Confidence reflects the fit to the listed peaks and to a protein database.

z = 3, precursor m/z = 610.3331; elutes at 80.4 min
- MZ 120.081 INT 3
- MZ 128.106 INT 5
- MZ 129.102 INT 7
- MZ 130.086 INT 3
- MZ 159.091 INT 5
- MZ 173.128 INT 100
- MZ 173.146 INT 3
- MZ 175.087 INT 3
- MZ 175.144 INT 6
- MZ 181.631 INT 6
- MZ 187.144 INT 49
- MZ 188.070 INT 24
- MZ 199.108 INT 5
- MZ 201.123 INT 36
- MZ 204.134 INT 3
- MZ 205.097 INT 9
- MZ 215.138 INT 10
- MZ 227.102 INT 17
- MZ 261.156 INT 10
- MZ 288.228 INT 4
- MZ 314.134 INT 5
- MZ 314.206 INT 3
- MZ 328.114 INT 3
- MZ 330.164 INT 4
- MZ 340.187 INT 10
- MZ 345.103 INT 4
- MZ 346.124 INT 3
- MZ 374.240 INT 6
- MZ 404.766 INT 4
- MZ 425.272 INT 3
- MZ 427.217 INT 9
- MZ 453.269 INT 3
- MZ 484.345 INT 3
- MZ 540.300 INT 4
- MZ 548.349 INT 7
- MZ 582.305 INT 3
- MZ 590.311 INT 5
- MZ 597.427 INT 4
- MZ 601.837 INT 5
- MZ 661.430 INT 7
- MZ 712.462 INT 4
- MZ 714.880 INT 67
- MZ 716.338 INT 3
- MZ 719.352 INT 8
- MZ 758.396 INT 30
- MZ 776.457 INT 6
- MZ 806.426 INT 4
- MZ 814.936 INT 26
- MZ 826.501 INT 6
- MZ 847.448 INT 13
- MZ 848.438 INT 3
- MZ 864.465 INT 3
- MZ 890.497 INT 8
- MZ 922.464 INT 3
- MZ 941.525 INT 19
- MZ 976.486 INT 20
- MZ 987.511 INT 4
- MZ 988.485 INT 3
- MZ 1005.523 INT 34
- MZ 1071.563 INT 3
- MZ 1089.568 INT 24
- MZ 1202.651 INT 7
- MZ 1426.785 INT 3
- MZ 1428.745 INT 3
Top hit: TVLSPEIIEKESEIGGK
Certainty: 99%
PTMs: none; Intensity explained: 63%; Measured neutral mass: 1827.977 Da
Fragment annotation:
  173.128 a2
  714.880 y13(2+)
  201.123 b2
  758.396 y14(2+)
  814.936 y15(2+)
  1089.568 y10
  976.486 y9
  227.102 internal PE
  847.448 y8
  340.187 internal PEI
  261.156 y3
  427.217 internal LSPE
  719.352 y7
  1202.651 y11
  129.102 y1-H2O
  374.240 y4
  314.134 internal SPE
  199.108 internal PE-CO
  590.311 y6
  601.837 y11(2+)
  806.426 y15-NH3(2+)
  330.164 internal SEI
  1428.745 y13
  314.206 b3
  346.124 internal ESE
  864.465 y16(2+)
  204.134 y2
  1071.563 y10-H2O
  453.269 internal PEII
  130.086 y1-NH3
  328.114 internal ESE-H2O

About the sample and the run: Derived from Arabidopsis thaliana. Recorded for this sample: genotype: DCS1 overexpression (YFP tag); treatment: immunoprecipitation bait DCS1 (YFP tag). The enzyme used for digestion was trypsin. Fragment spectra were generated by HCD and measured on Orbitrap Fusion.